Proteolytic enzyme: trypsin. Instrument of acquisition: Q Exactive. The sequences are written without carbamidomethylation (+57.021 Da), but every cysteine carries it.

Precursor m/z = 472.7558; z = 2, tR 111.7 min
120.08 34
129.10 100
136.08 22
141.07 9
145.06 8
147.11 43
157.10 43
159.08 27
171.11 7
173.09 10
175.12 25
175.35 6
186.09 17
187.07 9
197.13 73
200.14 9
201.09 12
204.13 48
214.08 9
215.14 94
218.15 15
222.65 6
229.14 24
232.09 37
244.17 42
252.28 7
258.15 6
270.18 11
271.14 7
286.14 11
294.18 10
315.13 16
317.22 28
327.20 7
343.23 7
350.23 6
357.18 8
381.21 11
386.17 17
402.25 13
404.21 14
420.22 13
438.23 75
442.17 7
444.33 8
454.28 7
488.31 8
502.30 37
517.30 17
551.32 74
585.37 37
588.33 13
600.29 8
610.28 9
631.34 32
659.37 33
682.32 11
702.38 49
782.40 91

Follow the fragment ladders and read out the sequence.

The precursor at m/z 472.7558, charge 2+, has a neutral mass of 943.497 Da.

y ions, from the C-terminus, starting at water plus a proton (19.018):
y1 147.11: +128.09 = K
y2 218.15: +71.04 = A
y(n) 404.21: +186.06 = a gap that could be W, or A + D, or E + G
y(n) 517.30: +113.09 = L/I
y(n) 588.33: +71.03 = A
y(n) 659.37: +71.04 = A
Last y -> MH+ (whole peptide): 285.13 = a gap that could be E + R, or V + W

b ladder, starting at 1.007 for a proton, read from the N-terminus:
b(n) 157.10: +156.09 = a gap that could be R, or G + V
b(n) 286.14: +129.04 = E
b(n) 357.18: +71.04 = A

Putting the steps together: [156.09 Da]EAAL[186.06 Da]AK. This is not a full sequence. I and L are not distinguished.

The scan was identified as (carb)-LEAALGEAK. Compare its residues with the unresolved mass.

156.09 = (carb)-L (calculated 156.090)
186.06 = GE (calculated 186.064)
Calculated mass 943.497 Da; observed 943.497 Da.

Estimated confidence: strong, 90%
Fragment matches: 129.10 = a1, 147.11 = y1, 157.10 = b1, 659.37 = y7, 517.30 = y5, 218.15 = y2, 404.21 = y4, 588.33 = y6, 286.14 = b2, 200.14 = y2-H2O, 357.18 = b3, 258.15 = a2